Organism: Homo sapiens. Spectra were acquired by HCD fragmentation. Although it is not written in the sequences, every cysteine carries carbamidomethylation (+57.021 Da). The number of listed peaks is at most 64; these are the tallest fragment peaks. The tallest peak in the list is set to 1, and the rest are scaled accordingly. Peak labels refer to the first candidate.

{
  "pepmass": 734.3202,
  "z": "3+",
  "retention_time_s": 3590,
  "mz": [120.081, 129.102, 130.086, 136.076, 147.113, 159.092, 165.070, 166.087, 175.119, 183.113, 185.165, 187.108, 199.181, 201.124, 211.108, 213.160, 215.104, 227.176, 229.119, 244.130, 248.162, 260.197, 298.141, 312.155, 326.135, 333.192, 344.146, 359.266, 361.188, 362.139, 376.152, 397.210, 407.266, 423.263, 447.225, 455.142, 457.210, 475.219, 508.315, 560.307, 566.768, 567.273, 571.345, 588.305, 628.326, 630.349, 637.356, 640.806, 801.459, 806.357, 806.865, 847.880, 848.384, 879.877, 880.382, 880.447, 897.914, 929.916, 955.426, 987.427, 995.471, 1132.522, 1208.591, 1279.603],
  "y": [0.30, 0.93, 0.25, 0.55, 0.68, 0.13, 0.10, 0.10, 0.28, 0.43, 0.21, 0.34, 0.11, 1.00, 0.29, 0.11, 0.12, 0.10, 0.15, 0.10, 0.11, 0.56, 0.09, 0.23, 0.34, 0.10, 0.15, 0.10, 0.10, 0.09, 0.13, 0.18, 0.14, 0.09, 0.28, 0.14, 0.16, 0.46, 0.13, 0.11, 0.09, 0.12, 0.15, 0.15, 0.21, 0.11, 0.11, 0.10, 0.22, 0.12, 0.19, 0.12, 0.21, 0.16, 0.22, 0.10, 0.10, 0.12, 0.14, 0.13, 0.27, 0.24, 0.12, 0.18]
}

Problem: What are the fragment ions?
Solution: 147.113 = y1; 260.197 = y2; 407.266 = y3; 508.315 = y4; 637.356 = y5; 880.447 = y7; 995.471 = y8; 1132.522 = y9; 566.768 = y9^2; 1279.603 = y10; 806.357 = y13^2; 879.877 = y14^2; 229.119 = b2; 344.146 = b3; 129.102 = y1-18; 130.086 = y1-17; 847.880 = y14-64^2; 211.108 = b2-18; 326.135 = b3-18; 201.124 = a2; 362.139 = int DVM(ox); 120.081 = Imm-F; 567.273 = y9^2+i; 806.865 = y13^2+i; 848.384 = y14-64^2+i; 880.382 = y14^2+i

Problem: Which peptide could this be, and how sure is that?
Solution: EVDVM(ox)CTAFHDNEETFLK, probability 99%

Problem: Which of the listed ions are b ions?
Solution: b2 and b3.

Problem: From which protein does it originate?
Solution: Albumin (ALB, P02768), residues 143 to 160.